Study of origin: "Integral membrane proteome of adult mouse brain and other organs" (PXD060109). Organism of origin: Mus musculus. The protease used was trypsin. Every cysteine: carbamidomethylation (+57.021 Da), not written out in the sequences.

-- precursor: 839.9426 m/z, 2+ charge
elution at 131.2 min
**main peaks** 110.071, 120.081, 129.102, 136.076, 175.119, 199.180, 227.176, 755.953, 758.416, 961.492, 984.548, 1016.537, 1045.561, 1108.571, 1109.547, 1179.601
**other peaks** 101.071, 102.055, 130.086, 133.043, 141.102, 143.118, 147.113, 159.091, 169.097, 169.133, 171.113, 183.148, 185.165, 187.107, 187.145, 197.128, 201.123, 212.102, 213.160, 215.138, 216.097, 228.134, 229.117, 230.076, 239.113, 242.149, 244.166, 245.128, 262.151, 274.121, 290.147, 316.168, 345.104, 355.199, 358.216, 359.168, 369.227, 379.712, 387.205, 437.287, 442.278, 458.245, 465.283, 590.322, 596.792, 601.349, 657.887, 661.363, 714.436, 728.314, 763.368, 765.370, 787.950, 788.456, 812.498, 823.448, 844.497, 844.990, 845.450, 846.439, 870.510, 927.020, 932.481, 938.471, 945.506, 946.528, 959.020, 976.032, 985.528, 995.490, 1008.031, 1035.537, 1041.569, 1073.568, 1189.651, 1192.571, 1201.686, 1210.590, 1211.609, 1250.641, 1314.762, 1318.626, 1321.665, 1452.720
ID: LLMAAAFPVCYPLGR
Confidence in the match: high
Runners-up: none
Mods: only the fixed ones | Monoisotopic mass: 1677.8735 Da | Matched intensity: 31% | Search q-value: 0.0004 | Taxon: Mus musculus | Neutral mass: 1677.871 Da
Labelled peaks: 120.081 (F immonium) | 133.043 (C(cam) immonium) | 136.076 (Y immonium) | 175.119 (y1+) | 199.180 (a2+) | 227.176 (b2+) | 274.121 (internal-MAA) | 316.168 (internal-LMA) | 358.216 (b3+) | 387.205 (internal-LMAA) | 442.278 (y4+) | 765.370 (y6+) | 961.492 (y8+) | 1108.571 (y9+) | 1179.601 (y10+) | 1250.641 (y11+) | 1321.665 (y12+) | 1452.720 (y13+)